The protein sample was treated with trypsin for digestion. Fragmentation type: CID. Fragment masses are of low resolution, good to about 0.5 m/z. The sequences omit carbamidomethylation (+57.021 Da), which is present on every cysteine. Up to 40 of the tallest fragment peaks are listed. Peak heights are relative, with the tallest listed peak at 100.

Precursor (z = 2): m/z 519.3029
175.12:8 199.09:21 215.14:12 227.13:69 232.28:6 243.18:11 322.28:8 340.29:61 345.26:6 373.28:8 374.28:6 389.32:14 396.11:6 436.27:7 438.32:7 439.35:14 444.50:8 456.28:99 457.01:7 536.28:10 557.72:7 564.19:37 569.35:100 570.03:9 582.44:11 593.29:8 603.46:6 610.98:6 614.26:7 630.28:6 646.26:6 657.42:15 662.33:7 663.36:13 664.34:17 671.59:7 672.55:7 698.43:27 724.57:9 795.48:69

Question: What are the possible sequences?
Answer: ELPELPIAR (prob. 0.99)

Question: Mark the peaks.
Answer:
ion	m/z
y1+	175.12
a2+	215.14
b2+	243.18
b3-H2O+	322.28
b3+	340.29
y7-H2O++	389.32
y4-H2O+	438.32
y4-NH3+	439.35
y4+	456.28
y5+	569.35
b5+	582.44
b6-NH3+	662.33
y6+	698.43
y7+	795.48

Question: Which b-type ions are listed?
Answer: b2, b3 and b5.

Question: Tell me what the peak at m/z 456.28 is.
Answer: m/z: 456.28 | Ion: y4+ | Description: the last 4 residues (PIAR), charge 1+